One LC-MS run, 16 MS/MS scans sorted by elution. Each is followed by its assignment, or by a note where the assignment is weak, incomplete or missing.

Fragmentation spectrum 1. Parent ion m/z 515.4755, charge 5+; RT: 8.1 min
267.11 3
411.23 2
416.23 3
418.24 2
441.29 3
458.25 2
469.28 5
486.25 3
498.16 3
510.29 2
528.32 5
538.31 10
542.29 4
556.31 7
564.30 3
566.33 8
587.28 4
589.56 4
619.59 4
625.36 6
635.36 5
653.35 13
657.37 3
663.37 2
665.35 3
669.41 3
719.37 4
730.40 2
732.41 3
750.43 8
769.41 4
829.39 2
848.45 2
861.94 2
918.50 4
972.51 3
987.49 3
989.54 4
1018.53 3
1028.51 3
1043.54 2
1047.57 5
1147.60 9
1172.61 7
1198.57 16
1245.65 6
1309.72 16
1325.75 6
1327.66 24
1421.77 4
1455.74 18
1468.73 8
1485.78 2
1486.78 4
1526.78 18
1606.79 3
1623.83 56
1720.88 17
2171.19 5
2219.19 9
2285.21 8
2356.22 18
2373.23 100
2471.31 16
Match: TVSPRKSPPPAKEAARTKEKEEH (90%)
Ion assignments: 564.30 y9(2+), 1198.57 y10, 1327.66 y11, 1455.74 y12, 1526.78 y13, 1623.83 y14, 1720.88 y15, 730.40 y19(3+), 2373.23 y21, 669.41 b6, 1047.57 b10, 416.23 b12(3+), 267.11 y2-H2O, 719.37 y12-H2O(2+), 1606.79 y14-NH3, 2171.19 y19-H2O, 2356.22 y21-NH3, 418.24 b8-H2O(2+), 750.43 b15-H2O(2+), 469.28 internal-SPRK, 566.33 internal-PRKSP

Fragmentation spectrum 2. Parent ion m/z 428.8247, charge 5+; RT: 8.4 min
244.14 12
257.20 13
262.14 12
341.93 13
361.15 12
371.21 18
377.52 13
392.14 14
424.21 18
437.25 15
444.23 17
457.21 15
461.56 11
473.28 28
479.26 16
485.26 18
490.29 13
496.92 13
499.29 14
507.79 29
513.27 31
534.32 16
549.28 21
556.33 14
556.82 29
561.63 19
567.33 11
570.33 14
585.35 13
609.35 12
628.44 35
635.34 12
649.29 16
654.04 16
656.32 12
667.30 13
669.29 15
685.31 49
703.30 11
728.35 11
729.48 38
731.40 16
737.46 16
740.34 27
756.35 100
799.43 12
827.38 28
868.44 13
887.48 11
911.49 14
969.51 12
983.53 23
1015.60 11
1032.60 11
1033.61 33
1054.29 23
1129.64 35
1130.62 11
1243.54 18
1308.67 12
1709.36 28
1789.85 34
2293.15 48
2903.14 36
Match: SPKAEDGAAPSPSSETPKKKK (90%)
Ion assignments: 628.44 y5, 729.48 y6, 473.28 y8(2+), 1032.60 y9, 1129.64 y10, 513.27 b5, 685.31 b7, 756.35 b8, 827.38 b9, 257.20 y2-H2O, 1015.60 y9-NH3, 507.79 y9-H2O(2+), 556.33 y10-H2O(2+), 556.82 y10-NH3(2+), 969.51 y19-H2O(2+), 667.30 b7-H2O, 485.26 a5, 728.35 a8

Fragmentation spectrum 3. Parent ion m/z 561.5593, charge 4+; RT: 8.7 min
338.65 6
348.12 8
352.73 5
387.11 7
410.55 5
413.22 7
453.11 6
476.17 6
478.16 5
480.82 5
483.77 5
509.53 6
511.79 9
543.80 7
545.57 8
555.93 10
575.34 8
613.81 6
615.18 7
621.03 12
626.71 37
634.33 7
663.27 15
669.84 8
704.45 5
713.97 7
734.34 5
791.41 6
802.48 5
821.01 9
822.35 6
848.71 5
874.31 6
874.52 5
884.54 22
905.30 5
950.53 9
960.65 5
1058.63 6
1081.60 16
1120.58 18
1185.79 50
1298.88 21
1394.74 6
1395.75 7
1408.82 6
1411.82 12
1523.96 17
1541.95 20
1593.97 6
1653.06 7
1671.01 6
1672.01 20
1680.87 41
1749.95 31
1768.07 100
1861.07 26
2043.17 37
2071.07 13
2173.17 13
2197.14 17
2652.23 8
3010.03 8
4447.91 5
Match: AEM(+15.99)QPEDGALPKKKTKSKLK (99%)
Ion assignments: 704.45 y6, 352.73 y6(2+), 960.65 y8, 480.82 y8(2+), 1185.79 y10, 1298.88 y11, 713.97 y13(2+), 1541.95 y14, 1671.01 y15, 1768.07 y16, 884.54 y16(2+), 2043.17 y18, 543.80 y19(4+), 348.12 b3, 476.17 b4, 874.31 b8, 1523.96 y14-H2O

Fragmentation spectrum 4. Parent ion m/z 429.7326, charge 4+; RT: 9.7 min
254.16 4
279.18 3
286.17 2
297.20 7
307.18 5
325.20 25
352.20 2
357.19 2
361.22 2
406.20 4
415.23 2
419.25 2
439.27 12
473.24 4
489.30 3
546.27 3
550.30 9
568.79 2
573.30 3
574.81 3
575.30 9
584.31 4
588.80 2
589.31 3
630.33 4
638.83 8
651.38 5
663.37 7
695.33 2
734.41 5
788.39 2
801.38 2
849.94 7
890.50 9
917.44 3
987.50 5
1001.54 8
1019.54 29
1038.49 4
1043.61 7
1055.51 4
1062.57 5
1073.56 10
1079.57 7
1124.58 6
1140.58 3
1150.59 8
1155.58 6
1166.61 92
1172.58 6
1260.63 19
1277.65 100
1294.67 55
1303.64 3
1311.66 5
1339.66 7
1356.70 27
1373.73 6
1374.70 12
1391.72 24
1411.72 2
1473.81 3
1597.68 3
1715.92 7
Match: RPAPQFERASSKRVS (99%)
Ion assignments: 361.22 y3, 489.30 y4, 663.37 y6, 734.41 y7, 890.50 y8, 1019.54 y9, 1166.61 y10, 1294.67 y11, 1391.72 y12, 254.16 b2, 325.20 b3, 550.30 b5, 1140.58 b10, 1001.54 y9-H2O, 574.81 y10-H2O(2+), 575.30 y10-NH3(2+), 1277.65 y11-NH3, 638.83 y11-H2O(2+), 1373.73 y12-H2O, 1374.70 y12-NH3, 307.18 b3-H2O, 297.20 a3, 1715.92 p

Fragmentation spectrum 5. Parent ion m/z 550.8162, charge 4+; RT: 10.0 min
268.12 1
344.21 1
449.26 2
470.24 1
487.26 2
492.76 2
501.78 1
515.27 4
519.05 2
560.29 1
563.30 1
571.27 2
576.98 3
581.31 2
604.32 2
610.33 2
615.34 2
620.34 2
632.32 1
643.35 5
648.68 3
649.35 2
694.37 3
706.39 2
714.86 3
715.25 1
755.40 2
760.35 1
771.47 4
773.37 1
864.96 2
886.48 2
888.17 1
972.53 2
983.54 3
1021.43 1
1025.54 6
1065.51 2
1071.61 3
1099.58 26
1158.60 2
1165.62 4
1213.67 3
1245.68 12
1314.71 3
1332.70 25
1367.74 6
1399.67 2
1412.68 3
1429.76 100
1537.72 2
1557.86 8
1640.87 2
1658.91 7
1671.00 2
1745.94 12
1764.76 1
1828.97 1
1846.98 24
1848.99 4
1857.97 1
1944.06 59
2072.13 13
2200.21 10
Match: KKPTSTKPSSSAPRVSRLATT (99%)
Ion assignments: 1071.61 y10, 1245.68 y12, 1332.70 y13, 1429.76 y14, 1557.86 y15, 1658.91 y16, 1745.94 y17, 1846.98 y18, 1944.06 y19, 972.53 y19(2+), 648.68 y19(3+), 2072.13 y20, 643.35 b6, 771.47 b7, 649.35 b13(2+), 694.37 b20(3+), 886.48 y8-NH3, 983.54 y9-NH3, 1314.71 y13-H2O, 706.39 y14-H2O(2+), 1640.87 y16-H2O, 864.96 y17-NH3(2+), 1828.97 y18-H2O, 1025.54 b10-NH3, 2200.21 p, 515.27 internal-PTSTK

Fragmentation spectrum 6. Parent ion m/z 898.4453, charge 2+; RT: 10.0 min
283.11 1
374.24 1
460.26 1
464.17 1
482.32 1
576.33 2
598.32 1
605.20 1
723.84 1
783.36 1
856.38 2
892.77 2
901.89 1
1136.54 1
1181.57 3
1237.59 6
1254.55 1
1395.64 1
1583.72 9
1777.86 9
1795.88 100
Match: IVTSSAGTGTTEDTEAKK (60%)
Ion assignments: 576.33 y5, 1237.59 y12, 1395.64 y14, 1583.72 y16, 783.36 y16-H2O(2+), 598.32 b7-H2O, 1795.88 p

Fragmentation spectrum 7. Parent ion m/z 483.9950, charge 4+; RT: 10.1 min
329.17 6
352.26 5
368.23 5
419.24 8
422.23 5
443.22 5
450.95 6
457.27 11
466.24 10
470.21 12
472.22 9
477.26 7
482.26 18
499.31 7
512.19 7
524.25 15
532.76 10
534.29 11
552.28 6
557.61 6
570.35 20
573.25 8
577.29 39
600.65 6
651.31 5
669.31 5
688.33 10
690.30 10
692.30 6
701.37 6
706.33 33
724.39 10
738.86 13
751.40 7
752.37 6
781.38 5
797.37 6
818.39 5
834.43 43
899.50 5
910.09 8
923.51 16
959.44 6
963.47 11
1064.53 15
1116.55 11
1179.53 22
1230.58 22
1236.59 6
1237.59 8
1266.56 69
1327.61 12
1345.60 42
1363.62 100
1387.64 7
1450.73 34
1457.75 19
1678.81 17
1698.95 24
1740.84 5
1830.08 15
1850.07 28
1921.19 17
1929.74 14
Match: AEKKLPSDTEKEDRSLS (99%)
Ion assignments: 577.29 y5, 706.33 y6, 834.43 y7, 963.47 y8, 1064.53 y9, 532.76 y9(2+), 1179.53 y10, 1266.56 y11, 1363.62 y12, 738.86 y13(2+), 466.24 y16(4+), 329.17 b3, 457.27 b4, 570.35 b5, 688.33 y6-H2O, 524.25 y9-NH3(2+), 1345.60 y12-H2O, 477.26 b9-NH3(2+), 499.31 internal-EKKL

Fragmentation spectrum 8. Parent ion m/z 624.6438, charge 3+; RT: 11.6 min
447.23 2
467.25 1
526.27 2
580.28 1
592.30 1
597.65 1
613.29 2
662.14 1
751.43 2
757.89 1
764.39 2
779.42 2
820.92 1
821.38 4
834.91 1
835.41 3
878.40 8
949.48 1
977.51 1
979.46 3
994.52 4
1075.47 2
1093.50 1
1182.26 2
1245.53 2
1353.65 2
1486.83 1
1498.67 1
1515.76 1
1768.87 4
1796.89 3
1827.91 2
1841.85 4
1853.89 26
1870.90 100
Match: RPKPGGWNTGGSRYPGQG (90%)
Ion assignments: 821.38 y8, 878.40 y9, 979.46 y10, 1093.50 y11, 779.42 b7, 447.23 b8(2+), 994.52 b9, 526.27 b10(2+), 757.89 b14(2+), 834.91 b16(2+), 1796.89 b17, 1075.47 y11-H2O, 751.43 a7, 1768.87 a17

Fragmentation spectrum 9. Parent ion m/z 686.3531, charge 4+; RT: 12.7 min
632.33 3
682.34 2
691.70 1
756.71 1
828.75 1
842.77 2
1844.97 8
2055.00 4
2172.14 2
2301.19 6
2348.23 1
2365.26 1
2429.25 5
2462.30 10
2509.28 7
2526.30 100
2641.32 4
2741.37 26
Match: TDPQEVLDM(+15.99)RNKIREQNRQDIK (90%)
Ion assignments: 1844.97 y14, 691.70 y16(3+), 2172.14 y17, 2301.19 y18, 2429.25 y19, 2526.30 y20, 842.77 y20(3+), 632.33 y20(4+), 2641.32 y21, 2365.26 y19-CH4SO, 2462.30 y20-CH4SO, 2509.28 y20-NH3, 682.34 internal-PQEVLD

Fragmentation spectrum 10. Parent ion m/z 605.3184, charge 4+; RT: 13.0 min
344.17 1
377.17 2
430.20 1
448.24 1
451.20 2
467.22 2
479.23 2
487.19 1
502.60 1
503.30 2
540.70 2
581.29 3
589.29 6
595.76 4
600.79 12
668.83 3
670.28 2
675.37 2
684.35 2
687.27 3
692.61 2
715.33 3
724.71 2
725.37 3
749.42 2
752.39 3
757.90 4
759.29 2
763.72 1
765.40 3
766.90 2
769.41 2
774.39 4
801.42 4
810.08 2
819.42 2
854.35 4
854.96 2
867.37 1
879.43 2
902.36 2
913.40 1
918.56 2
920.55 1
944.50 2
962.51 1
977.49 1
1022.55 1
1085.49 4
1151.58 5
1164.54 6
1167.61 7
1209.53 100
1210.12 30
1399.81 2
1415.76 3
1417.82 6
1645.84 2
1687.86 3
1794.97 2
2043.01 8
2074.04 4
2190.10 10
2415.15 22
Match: VEEHEETFEEKLVSTKKVEK (90%)
Ion assignments: 503.30 y4, 918.56 y8, 1417.82 y12, 1794.97 y15, 962.51 y16(2+), 2190.10 y18, 377.17 b6(2+), 854.35 b7, 1399.81 y12-H2O, 2043.01 y17-H2O, 1151.58 y19-NH3(2+)

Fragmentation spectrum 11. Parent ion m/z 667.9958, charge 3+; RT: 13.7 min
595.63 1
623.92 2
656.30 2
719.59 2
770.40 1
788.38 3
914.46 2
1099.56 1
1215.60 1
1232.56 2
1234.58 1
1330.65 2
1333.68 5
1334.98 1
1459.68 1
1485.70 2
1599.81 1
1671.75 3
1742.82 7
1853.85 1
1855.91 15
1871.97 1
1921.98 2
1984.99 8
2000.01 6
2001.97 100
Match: ERDQKLSELDDRADALQ (90%)
Ion assignments: 788.38 y7, 1232.56 y11, 770.40 b6, 1099.56 b9, 1485.70 b12, 1671.75 b14, 1742.82 b15, 1855.91 b16, 656.30 b11-H2O(2+), 2001.97 p

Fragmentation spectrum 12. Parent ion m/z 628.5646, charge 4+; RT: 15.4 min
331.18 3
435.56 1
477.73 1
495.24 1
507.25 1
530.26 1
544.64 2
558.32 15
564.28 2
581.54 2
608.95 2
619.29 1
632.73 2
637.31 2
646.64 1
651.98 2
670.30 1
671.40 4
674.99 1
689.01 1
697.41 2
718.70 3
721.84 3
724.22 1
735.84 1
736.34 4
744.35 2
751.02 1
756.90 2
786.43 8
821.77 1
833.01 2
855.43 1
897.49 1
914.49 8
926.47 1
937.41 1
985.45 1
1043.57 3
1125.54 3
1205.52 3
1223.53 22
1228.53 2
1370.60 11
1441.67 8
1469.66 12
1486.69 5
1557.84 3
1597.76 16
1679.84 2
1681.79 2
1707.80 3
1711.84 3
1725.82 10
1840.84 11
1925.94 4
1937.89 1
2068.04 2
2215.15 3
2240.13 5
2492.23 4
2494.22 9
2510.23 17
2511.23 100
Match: (-17.03)-QGESRRQEPGDFVKQDIGGLSPK (90%)
Ion assignments: 558.32 y6, 671.40 y7, 786.43 y8, 914.49 y9, 1557.84 y15, 477.73 b8(2+), 1223.53 b11, 1370.60 b12, 1469.66 b13, 1597.76 b14, 1725.82 b15, 1840.84 b16, 651.98 b17(3+), 937.41 b8-NH3, 1205.52 b11-H2O, 1707.80 b15-H2O, 1125.54 b21-H2O(2+), 1441.67 a13, 2511.23 p

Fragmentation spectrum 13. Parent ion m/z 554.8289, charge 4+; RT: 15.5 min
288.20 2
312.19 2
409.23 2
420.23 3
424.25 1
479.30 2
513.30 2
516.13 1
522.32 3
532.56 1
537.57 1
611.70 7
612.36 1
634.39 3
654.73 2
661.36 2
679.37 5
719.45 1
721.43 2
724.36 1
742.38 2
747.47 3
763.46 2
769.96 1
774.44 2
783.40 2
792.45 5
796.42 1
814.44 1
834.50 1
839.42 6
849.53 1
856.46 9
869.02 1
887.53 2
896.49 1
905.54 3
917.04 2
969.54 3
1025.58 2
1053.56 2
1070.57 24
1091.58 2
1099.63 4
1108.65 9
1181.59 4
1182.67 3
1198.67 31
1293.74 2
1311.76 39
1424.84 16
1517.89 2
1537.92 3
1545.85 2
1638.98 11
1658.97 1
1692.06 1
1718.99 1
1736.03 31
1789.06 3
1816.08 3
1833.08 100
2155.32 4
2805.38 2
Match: ASPKPPTLIIKTIPGREELR (99%)
Ion assignments: 288.20 y2, 856.46 y7, 969.54 y8, 1070.57 y9, 1198.67 y10, 1311.76 y11, 1424.84 y12, 1537.92 y13, 1638.98 y14, 1736.03 y15, 1833.08 y16, 917.04 y16(2+), 611.70 y16(3+), 679.37 b7, 792.45 b8, 905.54 b9, 742.38 y6-NH3, 839.42 y7-NH3, 420.23 y7-NH3(2+), 1053.56 y9-NH3, 1293.74 y11-H2O, 1718.99 y15-NH3, 1816.08 y16-NH3, 661.36 b7-H2O, 774.44 b8-H2O, 887.53 b9-H2O, 1108.65 p(2+), 312.19 internal-PTL, 409.23 internal-PPTL, 424.25 internal-KPPT, 522.32 internal-PPTLI, 634.39 internal-PKPPTL

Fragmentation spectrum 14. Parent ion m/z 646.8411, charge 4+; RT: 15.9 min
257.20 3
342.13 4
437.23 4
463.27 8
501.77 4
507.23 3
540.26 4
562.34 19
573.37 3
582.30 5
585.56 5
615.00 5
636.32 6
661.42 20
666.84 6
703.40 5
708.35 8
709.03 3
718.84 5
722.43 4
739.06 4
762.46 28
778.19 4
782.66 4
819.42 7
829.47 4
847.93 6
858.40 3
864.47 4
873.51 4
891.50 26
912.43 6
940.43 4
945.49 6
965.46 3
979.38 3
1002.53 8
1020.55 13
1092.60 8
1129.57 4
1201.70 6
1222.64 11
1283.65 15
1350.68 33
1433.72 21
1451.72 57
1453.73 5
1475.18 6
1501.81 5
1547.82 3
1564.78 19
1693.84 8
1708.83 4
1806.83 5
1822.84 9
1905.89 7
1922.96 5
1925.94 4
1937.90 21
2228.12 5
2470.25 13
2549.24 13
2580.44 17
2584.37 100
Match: KKTSKVGESFEETLEETVVSTKK (99%)
Ion assignments: 463.27 y4, 562.34 y5, 661.42 y6, 762.46 y7, 891.50 y8, 1020.55 y9, 819.42 y22(3+), 257.20 b2, 573.37 b5, 1092.60 b10, 1350.68 b12, 1451.72 b13, 1693.84 b15, 1002.53 y9-H2O, 501.77 y9-H2O(2+), 1708.83 y15-H2O, 666.84 b12-H2O(2+), 1433.72 b13-H2O, 1905.89 b17-H2O, 2584.37 p

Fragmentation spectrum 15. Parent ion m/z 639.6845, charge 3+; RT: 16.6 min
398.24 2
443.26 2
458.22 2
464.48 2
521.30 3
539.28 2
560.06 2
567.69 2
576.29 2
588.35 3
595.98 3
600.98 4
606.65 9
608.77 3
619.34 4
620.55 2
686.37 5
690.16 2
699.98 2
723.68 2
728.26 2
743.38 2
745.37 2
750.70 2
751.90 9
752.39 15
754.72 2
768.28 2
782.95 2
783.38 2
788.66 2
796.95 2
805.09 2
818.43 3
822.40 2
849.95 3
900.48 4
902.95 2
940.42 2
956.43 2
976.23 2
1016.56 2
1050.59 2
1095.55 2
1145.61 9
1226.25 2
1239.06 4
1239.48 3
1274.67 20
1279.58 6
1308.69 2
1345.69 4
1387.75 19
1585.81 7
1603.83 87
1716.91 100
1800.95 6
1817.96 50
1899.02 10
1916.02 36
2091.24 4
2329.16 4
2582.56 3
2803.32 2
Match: VTLTDLQEAEKTIGRSR (98%)
Ion assignments: 588.35 y5, 1274.67 y11, 1387.75 y12, 751.90 y13(2+), 1603.83 y14, 1716.91 y15, 1817.96 y16, 606.65 y16(3+), 743.38 y13-NH3(2+), 1585.81 y14-H2O, 849.95 y15-H2O(2+), 1800.95 y16-NH3, 458.22 internal-TDLQ, 752.39 y13(2+) 13C

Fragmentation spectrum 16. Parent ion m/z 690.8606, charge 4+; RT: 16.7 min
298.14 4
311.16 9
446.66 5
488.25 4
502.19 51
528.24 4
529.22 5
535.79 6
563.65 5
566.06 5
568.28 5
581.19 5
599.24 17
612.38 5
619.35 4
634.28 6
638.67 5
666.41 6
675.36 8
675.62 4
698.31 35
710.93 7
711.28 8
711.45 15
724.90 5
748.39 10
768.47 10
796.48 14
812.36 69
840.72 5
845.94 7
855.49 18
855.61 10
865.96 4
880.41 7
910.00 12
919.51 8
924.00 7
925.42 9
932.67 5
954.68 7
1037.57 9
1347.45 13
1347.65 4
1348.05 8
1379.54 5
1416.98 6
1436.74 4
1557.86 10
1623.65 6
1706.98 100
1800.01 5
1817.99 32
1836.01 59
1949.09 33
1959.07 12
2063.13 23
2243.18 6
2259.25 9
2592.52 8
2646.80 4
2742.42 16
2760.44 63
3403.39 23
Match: M(+15.99)PQEPVNIEDGDSYSKVIKRVVLK (90%)
Ion assignments: 855.61 y7, 954.68 y8, 796.48 y14(2+), 1706.98 y15, 1836.01 y16, 1949.09 y17, 2063.13 y18, 2259.25 y20, 502.19 b4, 599.24 b5, 698.31 b6, 812.36 b7, 1817.99 y16-H2O, 910.00 y16-NH3(2+), 2760.44 p, 311.16 internal-PVN

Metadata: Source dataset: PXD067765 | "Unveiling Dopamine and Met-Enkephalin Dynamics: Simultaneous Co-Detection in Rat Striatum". Taxon: Rattus norvegicus. Fast-scan cyclic voltammetry at carbon microelectrodes was used to co-detect dopamine and met-enkephalin release in rat striatal slices under electrical stimulation of varying parameters. Peptides released from slices were captured on C18 microbeads and analysed by mass spectrometry to validate the enkephalin signals. Released neuropeptides captured on C18 microbeads placed on striatal slices, eluted and analysed by nanoLC-nanoESI-TIMS-MS/MS on a Bruker timsTOF Pro 2. Sample details: material: striatal slice releasate; extract: C18 microbead capture. Protease: none. These spectra were measured on timsTOF Pro 2.